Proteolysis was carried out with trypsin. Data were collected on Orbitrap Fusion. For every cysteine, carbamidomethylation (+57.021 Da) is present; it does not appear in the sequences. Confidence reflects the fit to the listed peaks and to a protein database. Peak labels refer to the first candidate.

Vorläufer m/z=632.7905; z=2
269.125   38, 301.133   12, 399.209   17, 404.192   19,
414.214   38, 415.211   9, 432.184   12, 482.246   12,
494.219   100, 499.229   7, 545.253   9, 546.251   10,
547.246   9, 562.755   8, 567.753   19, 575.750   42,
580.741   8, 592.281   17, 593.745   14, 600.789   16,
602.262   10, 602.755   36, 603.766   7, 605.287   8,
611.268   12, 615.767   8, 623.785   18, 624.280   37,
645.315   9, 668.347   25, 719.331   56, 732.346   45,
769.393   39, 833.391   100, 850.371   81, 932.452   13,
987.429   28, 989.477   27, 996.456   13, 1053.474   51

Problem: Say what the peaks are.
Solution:
269.125 b3+
399.209 y3+
404.192 a4+
432.184 b4+
482.246 y4-CH4SO+
546.251 y4+
562.755 y10++
600.789 p-CH4SO++
602.262 b6-H2O+
623.785 p-H2O++
624.280 p-NH3++
645.315 y5+
668.347 y6-CH4SO+
719.331 b7+
732.346 y6+
769.393 y7-CH4SO+
833.391 y7+
932.452 y8-CH4SO+
989.477 y9-CH4SO+
996.456 y8+
1053.474 y9+

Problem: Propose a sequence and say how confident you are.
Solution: [Delta:H(2)C(2)]-NAGYTSVM[Oxidation]SHR, 85%

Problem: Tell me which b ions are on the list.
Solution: b3, b4 and b7.

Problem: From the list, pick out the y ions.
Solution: y3, y4, y5, y6, y7, y8, y9 and y10.